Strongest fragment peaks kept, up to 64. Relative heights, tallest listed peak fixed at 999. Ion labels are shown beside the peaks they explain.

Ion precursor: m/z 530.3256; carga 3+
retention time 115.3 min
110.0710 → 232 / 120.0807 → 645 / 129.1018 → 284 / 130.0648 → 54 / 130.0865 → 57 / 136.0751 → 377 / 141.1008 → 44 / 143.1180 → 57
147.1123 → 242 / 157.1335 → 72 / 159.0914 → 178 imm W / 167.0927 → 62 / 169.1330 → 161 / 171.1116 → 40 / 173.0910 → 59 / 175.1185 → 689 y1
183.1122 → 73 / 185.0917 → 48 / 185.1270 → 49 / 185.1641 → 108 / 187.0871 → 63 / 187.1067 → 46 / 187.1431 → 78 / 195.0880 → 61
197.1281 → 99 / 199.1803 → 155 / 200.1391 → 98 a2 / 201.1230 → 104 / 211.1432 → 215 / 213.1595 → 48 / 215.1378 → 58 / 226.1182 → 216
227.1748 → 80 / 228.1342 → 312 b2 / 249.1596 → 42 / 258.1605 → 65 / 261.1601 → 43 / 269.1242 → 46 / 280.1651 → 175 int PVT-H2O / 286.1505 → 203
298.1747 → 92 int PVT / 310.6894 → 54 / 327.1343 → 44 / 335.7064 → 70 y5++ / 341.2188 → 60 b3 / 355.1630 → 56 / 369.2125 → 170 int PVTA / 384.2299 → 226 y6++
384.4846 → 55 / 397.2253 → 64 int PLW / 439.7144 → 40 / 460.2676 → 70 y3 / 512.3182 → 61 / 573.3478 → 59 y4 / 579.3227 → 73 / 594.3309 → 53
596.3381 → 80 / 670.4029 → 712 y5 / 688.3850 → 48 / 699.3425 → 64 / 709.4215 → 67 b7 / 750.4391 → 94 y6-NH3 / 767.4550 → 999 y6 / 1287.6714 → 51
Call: INLPVTALPPLWVR - very strong
Modifications: none | Precursor error: +3.1 ppm | Backbone bonds with an ion: 8 of 13 | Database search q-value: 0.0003 | Neutral mass: 1587.955 Da

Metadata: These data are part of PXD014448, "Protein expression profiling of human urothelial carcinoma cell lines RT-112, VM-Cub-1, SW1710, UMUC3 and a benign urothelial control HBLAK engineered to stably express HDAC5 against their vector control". Source species: Homo sapiens. Cleavage enzyme: trypsin. Measured on Q Exactive (HCD).